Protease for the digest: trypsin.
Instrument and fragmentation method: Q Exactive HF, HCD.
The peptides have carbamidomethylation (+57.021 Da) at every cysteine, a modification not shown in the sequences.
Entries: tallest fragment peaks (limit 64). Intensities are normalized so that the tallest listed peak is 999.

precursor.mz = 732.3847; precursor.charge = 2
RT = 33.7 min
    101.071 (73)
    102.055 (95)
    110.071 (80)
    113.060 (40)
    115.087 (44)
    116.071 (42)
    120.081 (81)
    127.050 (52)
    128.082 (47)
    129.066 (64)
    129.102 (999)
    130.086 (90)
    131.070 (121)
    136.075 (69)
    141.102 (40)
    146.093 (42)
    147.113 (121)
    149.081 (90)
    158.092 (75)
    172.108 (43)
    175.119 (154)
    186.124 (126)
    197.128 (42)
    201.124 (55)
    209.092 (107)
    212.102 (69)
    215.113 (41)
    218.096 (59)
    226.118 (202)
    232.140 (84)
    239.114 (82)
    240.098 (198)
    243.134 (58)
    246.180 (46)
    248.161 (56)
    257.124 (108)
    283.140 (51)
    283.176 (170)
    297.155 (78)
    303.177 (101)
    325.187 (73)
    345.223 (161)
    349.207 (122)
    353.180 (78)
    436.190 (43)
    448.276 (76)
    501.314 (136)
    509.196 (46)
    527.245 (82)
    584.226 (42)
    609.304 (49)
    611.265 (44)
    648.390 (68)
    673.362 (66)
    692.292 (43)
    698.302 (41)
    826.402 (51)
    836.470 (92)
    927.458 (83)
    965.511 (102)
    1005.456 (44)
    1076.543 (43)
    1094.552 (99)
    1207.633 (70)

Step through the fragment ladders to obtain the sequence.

Precursor m/z 732.3847 at 2+ works out to 1462.755 Da neutral mass.

y series (read from the C-terminus; start 19.018, water plus a proton):
y1 147.113: +128.095 = K
y2 248.161: +101.048 = T
y3 349.207: +101.046 = T
y4 448.276: +99.069 = V
y6 648.390: +200.114 = possibly L/I + S, or T + V (order not shown)
y8 836.470: +188.080 = possibly G + M, or S + T (order not shown)
y9 965.511: +129.041 = E
y10 1094.552: +129.041 = E
y11 1207.633: +113.081 = L/I
Remainder from the last y ion to MH+: 256.13 = tentatively Q + Q

The steps fix (256.13 Da)LEE(188.080 Da)(200.114 Da)VTTK, where a mass stands for residues that they leave open. Mass does not tell L from I, so L stands for either.

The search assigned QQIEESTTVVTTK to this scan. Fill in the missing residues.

QQ weighs 256.117, for the gap of 256.13.
ST weighs 188.080, for the gap of 188.080.
TV weighs 200.116, for the gap of 200.114.
Whole peptide: calculated 1462.752 Da, measured 1462.755.

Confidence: secure
Assignments: 101.071 a(1), 102.055 immonium E, 129.102 y(1)-18, 130.086 y(1)-17, 147.113 y(1), 239.114 b(2)-18, 240.098 b(2)-17, 248.161 y(2), 257.124 b(2), 349.207 y(3), 353.180 b(3)-17, 448.276 y(4), 611.265 b(5)-17, 648.390 y(6), 698.302 b(6)-17, 836.470 y(8), 965.511 y(9), 1076.543 y(10)-18, 1094.552 y(10), 1207.633 y(11)